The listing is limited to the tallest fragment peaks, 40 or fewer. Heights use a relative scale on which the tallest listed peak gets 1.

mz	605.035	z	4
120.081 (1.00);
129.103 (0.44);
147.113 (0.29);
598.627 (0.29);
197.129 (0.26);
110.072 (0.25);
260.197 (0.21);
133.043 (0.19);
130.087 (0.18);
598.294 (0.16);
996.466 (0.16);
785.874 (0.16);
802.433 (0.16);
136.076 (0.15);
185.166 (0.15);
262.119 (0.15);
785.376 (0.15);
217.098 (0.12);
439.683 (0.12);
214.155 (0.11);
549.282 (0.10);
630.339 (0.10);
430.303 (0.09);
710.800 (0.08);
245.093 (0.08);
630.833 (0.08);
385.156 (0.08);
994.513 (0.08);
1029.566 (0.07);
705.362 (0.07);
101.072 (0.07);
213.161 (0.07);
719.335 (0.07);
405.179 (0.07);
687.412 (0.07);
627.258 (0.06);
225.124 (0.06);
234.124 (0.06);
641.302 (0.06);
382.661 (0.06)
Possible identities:
- FNFSHGSHEDHKEMFNNVLK - 90%
Chemical formula: C107H153N31O32S
Theoretical neutral mass: 2416.1019 Da
Cleavages seen: 6 of 19
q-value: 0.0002
Protein's organism: Plasmodium falciparum
Residues the ladder does not order: F1-N2, F3-S4, H5-D10, H11-K12, E13-V18
Ions assigned: [(120.081, "F immonium"), (129.103, "y(1)-H2O"), (147.113, "y(1)"), (110.072, "H immonium"), (260.197, "y(2)"), (130.087, "y(1)-NH3"), (996.466, "y(17)-NH3²⁺"), (185.166, "internal-VL-CO"), (262.119, "b(2)"), (630.339, "y(10)²⁺"), (245.093, "b(2)-NH3"), (994.513, "y(8)"), (213.161, "internal-VL"), (719.335, "y(18)³⁺"), (234.124, "a(2)"), (641.302, "y(16)³⁺")]

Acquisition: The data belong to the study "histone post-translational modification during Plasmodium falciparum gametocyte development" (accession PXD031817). Sample source (organism): Plasmodium falciparum 3D7. Sample details: strain: 3D7; material: gametocytes; extract: acid-extracted histones, in-gel digest. The proteins had been digested by trypsin. Instrument = Q Exactive Plus.